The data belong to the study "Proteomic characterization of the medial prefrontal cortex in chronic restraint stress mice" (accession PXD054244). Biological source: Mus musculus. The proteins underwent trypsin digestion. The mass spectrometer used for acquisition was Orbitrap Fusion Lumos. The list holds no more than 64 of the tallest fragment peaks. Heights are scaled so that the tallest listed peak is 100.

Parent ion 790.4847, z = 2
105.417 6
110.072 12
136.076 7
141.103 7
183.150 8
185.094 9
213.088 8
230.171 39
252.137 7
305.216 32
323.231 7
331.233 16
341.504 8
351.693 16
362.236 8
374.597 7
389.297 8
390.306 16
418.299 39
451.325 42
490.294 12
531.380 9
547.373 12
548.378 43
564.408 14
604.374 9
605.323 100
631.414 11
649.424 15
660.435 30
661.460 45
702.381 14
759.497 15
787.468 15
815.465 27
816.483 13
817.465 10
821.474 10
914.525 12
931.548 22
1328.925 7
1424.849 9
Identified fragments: 451.325 -> y1 +K(tmtpro), 548.378 -> y2 +P, 649.424 -> y3 +T, 821.474 -> y5 +GD, 418.299 -> b1 +(tmtpro)-I, 531.380 -> b2 +I, 660.435 -> b3 +E, 759.497 -> b4 +V, 931.548 -> b6 +GD, 631.414 -> y3-H2O, 390.306 -> a1, 305.216 -> tag ion
Candidate: (tmtpro)-IIEVGDTPK(tmtpro), very high, 99%
Mods: a TMTpro tag on the N-terminus and a TMTpro tag on K9; Elemental formula: C59[13C]14H124N12[15N]4O21; Monoisotopic mass: 1578.9478 Da; Precursor mass error: +4.5 ppm; Cleavages seen: 7 of 8; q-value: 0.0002; Observed mass: 1578.955 Da
Likely interfering peptide: (tmtpro)-GQDPLVPAPTK(tmtpro)DQGPTAPDPLK(tmtpro) (4+, m/z 789.46): 490.294 -> b2, 564.408 -> y2, 605.323 -> b3, 661.460 -> y3, 702.381 -> b4, 815.465 -> b5